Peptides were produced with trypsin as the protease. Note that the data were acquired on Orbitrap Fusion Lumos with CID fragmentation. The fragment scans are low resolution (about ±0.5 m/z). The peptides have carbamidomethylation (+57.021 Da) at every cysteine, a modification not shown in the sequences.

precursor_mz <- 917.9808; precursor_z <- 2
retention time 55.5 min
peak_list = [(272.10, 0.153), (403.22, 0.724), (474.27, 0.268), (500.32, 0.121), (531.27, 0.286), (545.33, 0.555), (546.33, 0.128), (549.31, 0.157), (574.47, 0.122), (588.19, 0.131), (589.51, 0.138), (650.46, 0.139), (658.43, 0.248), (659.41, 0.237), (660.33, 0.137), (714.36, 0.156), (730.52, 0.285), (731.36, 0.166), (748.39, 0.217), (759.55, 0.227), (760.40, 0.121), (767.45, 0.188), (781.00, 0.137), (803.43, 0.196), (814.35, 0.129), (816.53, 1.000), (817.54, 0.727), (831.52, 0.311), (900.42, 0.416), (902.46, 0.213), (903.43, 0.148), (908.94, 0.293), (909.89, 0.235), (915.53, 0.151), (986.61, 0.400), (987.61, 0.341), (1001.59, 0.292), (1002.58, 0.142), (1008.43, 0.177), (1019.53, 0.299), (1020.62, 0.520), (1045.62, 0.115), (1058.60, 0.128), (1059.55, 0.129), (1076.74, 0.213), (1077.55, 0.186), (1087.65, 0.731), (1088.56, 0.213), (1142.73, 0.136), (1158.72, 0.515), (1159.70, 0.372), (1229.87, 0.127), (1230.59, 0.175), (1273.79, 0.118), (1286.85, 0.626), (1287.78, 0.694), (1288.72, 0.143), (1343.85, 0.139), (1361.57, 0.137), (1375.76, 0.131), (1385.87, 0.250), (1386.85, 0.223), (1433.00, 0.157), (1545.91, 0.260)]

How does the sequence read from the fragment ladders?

Precursor neutral mass is 1833.947 Da (m/z 917.9808, charge state 2+).

y ladder, read from the C-terminal end, beginning with water plus a proton (19.018):
y2 272.10: +253.08 = a gap that may be P + R (this step gives no order)
y3 403.22: +131.12 = M
y4 474.27: +71.05 = A
y5 545.33: +71.06 = A
y6 658.43: +113.10 = L/I
y7 759.55: +101.12 = T
y8 816.53: +56.98 = G
y9 915.53: +99.00 = V
y10 986.61: +71.08 = A
y11 1087.65: +101.04 = T
y12 1158.72: +71.07 = A
y13 1229.87: +71.15 = A
y14 1286.85: +56.98 = G
y15 1385.87: +99.02 = V
Step from the last y ion to MH+: 449.08 = unidentified residues

b series | from N-terminus | start H+ (1.007):
b? 549.31: +548.30 = unidentified residues
b? 748.39: +199.08 = a gap that may be A + K/Q (this step gives no order)
b? 1019.53: +271.14 = a gap that may be D + R (this step gives no order)
b? 1076.74: +57.21 = G

Reading, N- to C-terminus: <gap 449.08>VGAATAVGTLAAM<gap 253.08> (unresolved stretches are given as masses). L stands for leucine or isoleucine, which have the same mass.

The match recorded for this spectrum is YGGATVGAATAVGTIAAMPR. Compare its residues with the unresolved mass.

YGGAT weighs 449.191, for the gap of 449.08.
PR weighs 253.154, for the gap of 253.08.
Its calculated mass is 1833.941 Da, and the precursor gives 1833.947.

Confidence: near certain, 99%
Marked peaks: 272.10: y2, 403.22: y3, 474.27: y4, 531.27: b6-H2O, 545.33: y5, 546.33: y5 13C, 549.31: b6, 658.43: y6, 748.39: b9, 759.55: y7, 760.40: y7 13C, 816.53: y8, 831.52: b10-H2O, 902.46: b11-H2O, 903.43: b11-H2O 13C, 908.94: precursor-H2O^2, 915.53: y9, 986.61: y10, 1001.59: b12-H2O, 1002.58: b12-H2O 13C, 1019.53: b12, 1058.60: b13-H2O, 1076.74: b13, 1087.65: y11, 1088.56: y11 13C, 1158.72: y12, 1159.70: y12 13C, 1229.87: y13, 1286.85: y14, 1343.85: b16-H2O, 1385.87: y15, 1386.85: y15 13C, 1545.91: b18-H2O